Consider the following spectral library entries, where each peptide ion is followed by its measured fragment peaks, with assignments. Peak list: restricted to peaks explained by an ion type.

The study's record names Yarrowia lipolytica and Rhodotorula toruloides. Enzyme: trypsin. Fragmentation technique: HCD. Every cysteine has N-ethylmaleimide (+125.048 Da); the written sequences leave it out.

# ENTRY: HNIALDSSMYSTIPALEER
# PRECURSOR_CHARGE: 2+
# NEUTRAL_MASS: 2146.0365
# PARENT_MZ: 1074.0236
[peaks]
110.070;31 = imm(H)
175.118;12 = y1
215.136;7 = internal-TI
235.083;10 = b2-NH3
252.107;65 = b2
304.160;12 = y2
347.184;25 = b3-H2O
365.191;48 = b3
433.199;14 = y3
436.227;34 = b4
549.314;24 = b5
664.339;41 = b6
714.377;100 = y6
751.365;8 = b7
827.466;20 = y7
928.502;18 = y8
969.438;18 = b9
1015.538;37 = y9
1065.021;40 = prec-H2O²⁺
1132.498;16 = b10
1178.599;38 = y10
1309.651;23 = y11
1320.598;11 = b12
1396.680;24 = y12
1415.665;24 = b13-H2O
1433.662;34 = b13
1483.707;60 = y13
1598.738;60 = y14
1711.828;25 = y15
1782.850;40 = y16
1895.935;28 = y17
1972.940;8 = b18
//
Estimated probability: 99%

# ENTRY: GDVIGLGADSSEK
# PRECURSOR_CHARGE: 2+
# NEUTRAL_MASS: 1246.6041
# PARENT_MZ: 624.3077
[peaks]
143.116;1 = internal-IG-CO
147.112;2 = y1
171.111;2 = internal-IG
173.054;2 = b2
185.163;4 = internal-VI-CO
213.160;2 = internal-VI
244.128;5 = a3
272.122;37 = b3
276.154;2 = y2
357.212;5 = a4
363.186;3 = y3
385.205;4 = b4
414.233;3 = a5
442.229;6 = b5
450.216;8 = y4
488.752;3 = y10²⁺
527.315;5 = a6
555.308;4 = b6
565.242;6 = y5
615.804;2 = prec-NH3²⁺
636.284;8 = y6
693.302;52 = y7
806.387;18 = y8
863.408;100 = y9
976.491;26 = y10
1075.553;2 = y11
//
Estimated probability: 99%

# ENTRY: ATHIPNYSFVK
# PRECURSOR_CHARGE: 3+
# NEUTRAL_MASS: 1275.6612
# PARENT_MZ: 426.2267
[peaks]
110.070;23 = imm(H)
120.079;35 = imm(F)
129.101;21 = y1-H2O
130.085;19 = y1-NH3
136.074;97 = imm(Y)
147.112;41 = y1
246.180;33 = y2
292.141;12 = b3-H2O
310.150;75 = b3
317.671;8 = b6²⁺
322.177;13 = y5²⁺
352.199;23 = internal-THI
393.248;41 = y3
395.241;13 = a4
423.234;78 = b4
480.281;100 = y4
617.301;22 = b6-NH3
634.330;30 = b6
643.344;47 = y5
757.387;14 = y6
837.419;11 = y7-NH3
854.435;15 = y7
//
Estimated probability: 99%